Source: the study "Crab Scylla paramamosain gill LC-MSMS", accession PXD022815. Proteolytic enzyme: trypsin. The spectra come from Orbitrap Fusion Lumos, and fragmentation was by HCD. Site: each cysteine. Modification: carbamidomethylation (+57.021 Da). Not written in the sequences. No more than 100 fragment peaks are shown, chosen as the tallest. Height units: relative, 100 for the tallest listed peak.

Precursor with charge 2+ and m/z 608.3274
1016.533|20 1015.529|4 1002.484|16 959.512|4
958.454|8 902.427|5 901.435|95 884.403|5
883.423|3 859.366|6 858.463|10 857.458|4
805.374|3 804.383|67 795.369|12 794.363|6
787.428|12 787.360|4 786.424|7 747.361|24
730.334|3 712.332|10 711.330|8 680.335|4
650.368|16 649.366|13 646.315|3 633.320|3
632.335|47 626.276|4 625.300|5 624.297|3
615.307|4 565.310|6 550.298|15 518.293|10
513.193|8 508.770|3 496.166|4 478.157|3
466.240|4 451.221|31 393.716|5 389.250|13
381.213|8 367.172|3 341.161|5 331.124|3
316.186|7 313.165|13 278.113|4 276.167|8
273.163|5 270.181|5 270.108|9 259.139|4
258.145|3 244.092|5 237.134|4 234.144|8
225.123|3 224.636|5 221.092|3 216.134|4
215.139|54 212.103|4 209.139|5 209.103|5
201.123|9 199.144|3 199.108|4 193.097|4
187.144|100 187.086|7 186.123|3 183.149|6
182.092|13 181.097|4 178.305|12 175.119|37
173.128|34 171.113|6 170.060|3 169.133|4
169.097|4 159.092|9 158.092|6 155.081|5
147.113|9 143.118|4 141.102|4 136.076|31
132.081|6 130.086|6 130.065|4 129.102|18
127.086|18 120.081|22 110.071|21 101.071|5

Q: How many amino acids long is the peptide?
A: Peptide length = 11 residues.

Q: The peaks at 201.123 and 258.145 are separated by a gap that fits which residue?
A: Spacing 57.022 -> glycine (G), residue mass 57.021.

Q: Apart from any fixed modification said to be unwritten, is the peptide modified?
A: No, there is none to report.

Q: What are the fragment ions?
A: 175.119 = y1 +R; 550.298 = y4 +VFE; 649.366 = y5 +V; 786.424 = y6 +H; 393.716 = y6 2+; 857.458 = y7 +A; 1015.529 = y9 +GT; 201.123 = b2 +SL; 258.145 = b3 +G; 158.092 = y1-NH3; 632.335 = y5-NH3; 173.128 = a2; 367.172 = GTAH internal; 110.071 = imm(H); 120.081 = imm(F)

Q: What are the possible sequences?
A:
1) SLGTAHVVFER | 0.99
Likely interfering peptide: TLTPGDNEITR (2+), giving 215.139 = b2; 276.167 = y2; 316.186 = b3; 389.250 = y3; 518.293 = y4; 747.361 = y6; 804.383 = y7; 901.435 = y8; 1002.484 = y9